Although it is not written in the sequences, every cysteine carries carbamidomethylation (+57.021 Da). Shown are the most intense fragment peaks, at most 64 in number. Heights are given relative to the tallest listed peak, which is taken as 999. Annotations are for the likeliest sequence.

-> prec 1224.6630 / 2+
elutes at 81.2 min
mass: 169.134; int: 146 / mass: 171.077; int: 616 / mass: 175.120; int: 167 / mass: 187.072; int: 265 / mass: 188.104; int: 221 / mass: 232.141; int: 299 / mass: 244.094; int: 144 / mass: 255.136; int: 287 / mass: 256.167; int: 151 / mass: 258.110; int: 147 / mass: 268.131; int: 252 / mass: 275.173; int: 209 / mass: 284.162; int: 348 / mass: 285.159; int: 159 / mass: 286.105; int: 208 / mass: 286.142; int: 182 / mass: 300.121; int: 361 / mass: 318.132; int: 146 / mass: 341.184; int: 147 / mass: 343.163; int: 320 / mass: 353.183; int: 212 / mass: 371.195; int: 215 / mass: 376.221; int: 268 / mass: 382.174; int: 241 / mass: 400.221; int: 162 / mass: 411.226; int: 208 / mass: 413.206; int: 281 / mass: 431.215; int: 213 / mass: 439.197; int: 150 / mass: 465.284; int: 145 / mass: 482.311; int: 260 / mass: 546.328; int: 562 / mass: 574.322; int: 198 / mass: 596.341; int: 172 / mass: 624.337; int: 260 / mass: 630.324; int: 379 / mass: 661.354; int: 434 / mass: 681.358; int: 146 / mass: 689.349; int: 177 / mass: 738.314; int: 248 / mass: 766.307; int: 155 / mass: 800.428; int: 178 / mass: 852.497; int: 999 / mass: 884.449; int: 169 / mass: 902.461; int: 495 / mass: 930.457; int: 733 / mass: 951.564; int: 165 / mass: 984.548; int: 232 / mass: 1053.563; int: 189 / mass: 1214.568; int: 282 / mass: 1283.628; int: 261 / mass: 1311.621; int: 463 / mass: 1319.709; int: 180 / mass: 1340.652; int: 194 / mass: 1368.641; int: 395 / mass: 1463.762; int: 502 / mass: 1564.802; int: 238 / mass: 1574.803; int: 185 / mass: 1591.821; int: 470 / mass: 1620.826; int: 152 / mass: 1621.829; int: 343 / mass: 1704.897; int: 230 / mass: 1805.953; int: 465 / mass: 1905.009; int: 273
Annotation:
- y1, 175.12
- y4, 482.31
- y8, 852.50
- y9, 951.56
- y13, 1319.71
- y15, 1463.76
- y16, 1591.82
- y17, 1704.90
- y18, 1805.95
- y19, 1905.01
- b3, 318.13
- b4, 431.22
- y4-NH3, 465.28
- y16-NH3, 1574.80
- b3-H2O, 300.12
- b4-H2O, 413.21
- int VPS, 284.16
- int PSVS, 371.20
- int TIQG, 400.22
Call: ETSLIVTIQGSGSSHVPSVSPPIR - firm
PTMs: none | Formula: C106H178N30O36 | Calculated mass: 2447.3020 Da | Precursor error: +3.9 ppm | Explained intensity: 33% | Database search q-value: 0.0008 | Protein's organism: Homo sapiens | Observed mass: 2447.311 Da

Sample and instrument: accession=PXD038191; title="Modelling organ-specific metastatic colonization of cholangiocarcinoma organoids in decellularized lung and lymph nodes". Sample source (organism): Homo sapiens. Recorded for this sample: material: decellularized lung tissue. The proteins underwent trypsin digestion. For these measurements the instrument was Orbitrap Fusion Lumos and fragmentation was done by HCD.